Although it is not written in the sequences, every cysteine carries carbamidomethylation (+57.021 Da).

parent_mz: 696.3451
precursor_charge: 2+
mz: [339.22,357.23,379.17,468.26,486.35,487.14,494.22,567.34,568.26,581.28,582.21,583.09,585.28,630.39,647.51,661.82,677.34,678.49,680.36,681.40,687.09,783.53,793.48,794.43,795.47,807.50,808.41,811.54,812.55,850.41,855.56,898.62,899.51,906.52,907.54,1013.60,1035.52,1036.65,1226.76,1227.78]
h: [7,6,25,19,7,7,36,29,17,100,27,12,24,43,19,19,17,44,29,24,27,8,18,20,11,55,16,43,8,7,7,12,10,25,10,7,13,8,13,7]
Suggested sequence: ENIEVILSN(+0.98)GRM(+15.99) 0.99
Modified residues: deamidation on N9 and oxidation on M12
Precursor mass error: -0.4 ppm
Matched intensity: 72%
Protein: Transcription regulatory protein SNF12 (SNF12, P53628)
Residues: 555-566
Explained peaks: 379.17 = y3 | 494.22 = y4 | 581.28 = y5 | 807.50 = y7 | 906.52 = y8 | 1035.52 = y9 | 357.23 = b3 | 486.35 = b4 | 585.28 = b5 | 811.54 = b7 | 898.62 = b8 | 1013.60 = b9 | 1226.76 = b11 | 677.34 = y6-NH3 | 339.22 = b3-H2O | 468.26 = b4-H2O | 567.34 = b5-H2O | 680.36 = b6-H2O | 793.48 = b7-H2O | 794.43 = b7-NH3 | 783.53 = a7 | 582.21 = y5 iso1 | 795.47 = b7-NH3 iso1 | 808.41 = y7 iso1 | 812.55 = b7 iso1 | 907.54 = y8 iso1 | 1036.65 = y9 iso1 | 1227.78 = b11 iso1

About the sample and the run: This sample is of Saccharomyces cerevisiae origin. Experimental condition: material: Snf2-GFP affinity purification; extract: GFP nanobody pull-down, in-gel trypsin digest. The enzyme used for digestion was trypsin. Measurements were performed with Orbitrap Fusion as the instrument. Fragments were measured at unit resolution, so match them within 0.5 m/z.